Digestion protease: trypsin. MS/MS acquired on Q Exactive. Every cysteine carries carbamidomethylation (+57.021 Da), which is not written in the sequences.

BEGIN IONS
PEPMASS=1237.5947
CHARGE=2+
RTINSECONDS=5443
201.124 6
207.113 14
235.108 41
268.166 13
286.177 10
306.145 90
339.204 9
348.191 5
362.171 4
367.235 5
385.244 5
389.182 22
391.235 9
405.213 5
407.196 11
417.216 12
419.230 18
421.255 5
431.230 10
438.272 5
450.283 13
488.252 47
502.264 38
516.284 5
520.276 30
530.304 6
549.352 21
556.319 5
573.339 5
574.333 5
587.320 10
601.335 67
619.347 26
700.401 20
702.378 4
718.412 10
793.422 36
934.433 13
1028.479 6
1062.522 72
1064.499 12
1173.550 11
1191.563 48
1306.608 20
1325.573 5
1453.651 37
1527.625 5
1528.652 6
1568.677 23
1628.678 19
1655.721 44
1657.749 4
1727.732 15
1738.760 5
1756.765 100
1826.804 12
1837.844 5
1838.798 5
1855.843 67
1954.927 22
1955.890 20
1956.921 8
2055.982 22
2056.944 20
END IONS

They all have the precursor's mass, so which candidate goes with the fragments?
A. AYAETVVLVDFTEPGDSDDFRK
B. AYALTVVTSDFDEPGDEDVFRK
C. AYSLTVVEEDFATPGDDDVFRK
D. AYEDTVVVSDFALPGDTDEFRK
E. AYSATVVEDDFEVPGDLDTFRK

Choose B, AYALTVVTSDFDEPGDEDVFRK. b and y ions matched in the spectrum: 4 for A, 19 for B, 3 for C, 3 for D and 2 for E.

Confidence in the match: 99%
Interpreted peaks: y15 at 1756.765; b3 at 306.145; y9 at 1062.522; y16 at 1855.843; b6-H2O at 601.335; y10 at 1191.563; y14 at 1655.721; b2 at 235.108; b5-H2O at 502.264; y12 at 1453.651; y6 at 793.422; b5 at 520.276; b6 at 619.347; y13 at 1568.677; y17 at 1954.927; y4 at 549.352; y11 at 1306.608; b7-H2O at 700.401; b4 at 419.230; a2 at 207.113; y3 at 450.283; int. ALT-H2O at 268.166; y10-H2O at 1173.550; int. ALT at 286.177; b7 at 718.412; a4 at 391.235; y18++ at 1028.479; int. TV at 201.124; y16-H2O at 1837.844; int. ALTV at 385.244; y15-H2O at 1738.760; int. YAL at 348.191; y16-NH3 at 1838.798; int. DVF at 362.171